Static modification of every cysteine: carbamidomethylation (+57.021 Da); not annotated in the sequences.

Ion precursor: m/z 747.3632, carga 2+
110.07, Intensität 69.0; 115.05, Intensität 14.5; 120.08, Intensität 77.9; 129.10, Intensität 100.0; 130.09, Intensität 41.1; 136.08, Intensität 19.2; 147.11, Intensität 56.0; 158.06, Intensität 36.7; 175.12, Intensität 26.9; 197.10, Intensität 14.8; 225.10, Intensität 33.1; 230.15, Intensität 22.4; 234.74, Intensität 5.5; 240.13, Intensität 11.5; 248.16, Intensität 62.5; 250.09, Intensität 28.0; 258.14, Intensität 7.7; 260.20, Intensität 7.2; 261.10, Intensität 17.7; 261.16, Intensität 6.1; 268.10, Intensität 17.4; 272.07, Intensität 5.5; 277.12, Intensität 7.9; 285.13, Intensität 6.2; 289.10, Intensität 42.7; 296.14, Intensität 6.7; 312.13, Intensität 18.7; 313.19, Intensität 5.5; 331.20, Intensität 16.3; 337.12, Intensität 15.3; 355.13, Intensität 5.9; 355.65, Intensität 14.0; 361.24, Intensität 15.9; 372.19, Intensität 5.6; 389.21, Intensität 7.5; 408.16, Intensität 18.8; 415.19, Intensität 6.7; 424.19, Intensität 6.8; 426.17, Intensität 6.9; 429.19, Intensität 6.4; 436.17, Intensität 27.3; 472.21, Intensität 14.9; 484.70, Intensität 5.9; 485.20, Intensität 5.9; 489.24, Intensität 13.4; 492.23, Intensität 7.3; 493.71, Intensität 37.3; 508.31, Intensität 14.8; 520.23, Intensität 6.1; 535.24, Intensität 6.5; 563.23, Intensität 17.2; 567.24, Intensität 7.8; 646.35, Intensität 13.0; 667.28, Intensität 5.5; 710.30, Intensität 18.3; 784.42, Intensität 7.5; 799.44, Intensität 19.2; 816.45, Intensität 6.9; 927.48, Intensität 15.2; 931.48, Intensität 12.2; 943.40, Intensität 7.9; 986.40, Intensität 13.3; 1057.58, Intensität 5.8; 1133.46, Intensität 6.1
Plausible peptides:
- [+43.0058]-SHSAHFFEFLTK, 0.99
Modified residues: carbamylation on the N-terminus
Precursor mass error: +1.3 ppm
Neutral mass: 1492.712 Da
Annotation:
129.10 → y1-H2O
120.08 → imm F
110.07 → imm H
248.16 → y2
147.11 → y1
130.09 → y1-NH3
493.71 → b8^2
225.10 → int. HS
250.09 → b2-H2O
230.15 → y2-H2O
408.16 → b4-H2O
710.30 → b6
268.10 → b2
563.23 → b5
361.24 → y3
337.12 → b3-H2O
197.10 → int. HS-CO
508.31 → y4
355.65 → b6^2
277.12 → int. FE
567.24 → b9^2
784.42 → y6
426.17 → b4
424.19 → int. FFE
296.14 → int. HSA
535.24 → a5
429.19 → b7^2
285.13 → int. HF
261.16 → int. FL
484.70 → b8-H2O^2
355.13 → b3

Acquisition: Sample organism: Homo sapiens. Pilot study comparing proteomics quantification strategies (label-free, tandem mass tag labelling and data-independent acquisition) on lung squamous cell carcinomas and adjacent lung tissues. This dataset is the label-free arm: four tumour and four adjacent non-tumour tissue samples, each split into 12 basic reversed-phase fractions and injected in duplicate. Sample conditions: material: lung tissue; clinical group: lung squamous cell carcinoma tumor; method: label-free LC-MS/MS, Q Exactive, basic reversed-phase fractionation; fraction: bRPLC fraction 12. The protease used was trypsin. The technique used to fragment the peptides was HCD.